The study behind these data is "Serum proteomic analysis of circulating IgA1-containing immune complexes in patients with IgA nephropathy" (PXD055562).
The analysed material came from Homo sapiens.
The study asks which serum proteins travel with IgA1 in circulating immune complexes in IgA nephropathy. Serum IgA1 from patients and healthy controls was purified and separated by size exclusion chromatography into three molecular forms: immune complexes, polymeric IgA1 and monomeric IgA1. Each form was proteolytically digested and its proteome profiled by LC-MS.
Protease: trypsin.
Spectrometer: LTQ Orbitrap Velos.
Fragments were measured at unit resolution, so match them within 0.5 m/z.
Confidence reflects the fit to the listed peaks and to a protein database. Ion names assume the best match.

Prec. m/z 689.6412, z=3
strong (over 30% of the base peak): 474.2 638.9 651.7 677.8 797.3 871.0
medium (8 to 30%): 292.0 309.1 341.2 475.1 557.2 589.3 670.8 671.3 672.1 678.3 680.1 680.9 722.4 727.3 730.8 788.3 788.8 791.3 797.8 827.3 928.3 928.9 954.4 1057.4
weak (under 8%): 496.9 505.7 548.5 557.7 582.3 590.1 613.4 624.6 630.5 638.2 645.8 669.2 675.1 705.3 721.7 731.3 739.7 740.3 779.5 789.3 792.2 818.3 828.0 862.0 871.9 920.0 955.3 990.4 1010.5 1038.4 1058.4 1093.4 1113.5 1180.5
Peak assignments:
y4 474.2
y5 589.3
y7 791.3
y8 954.4
y9 1057.4
y11^2 670.8
y14^2 827.3
y15^2 871.0
y16^2 928.3
y17^3 651.7
b7 727.3
b9 1010.5
b9^2 505.7
b10 1113.5
b10^2 557.2
b11^2 638.9
b13^2 739.7
b14^2 797.3
b3-18 309.1
b6-17 582.3
b13-18^2 730.8
b14-18^2 788.3
y4 isotope 475.1
y5 isotope 590.1
y7 isotope 792.2
y8 isotope 955.3
y9 isotope 1058.4
Call: NPDSGKQPWCYTTDPCVR
Confidence: firm, 99%
Other contenders: nothing close
Mods: none
Monoisotopic mass: 2065.8986 Da
Explained intensity: 54%
Cleavages seen: 10 of 17
Protein's organism: Homo sapiens
Precursor neutral mass: 2065.902 Da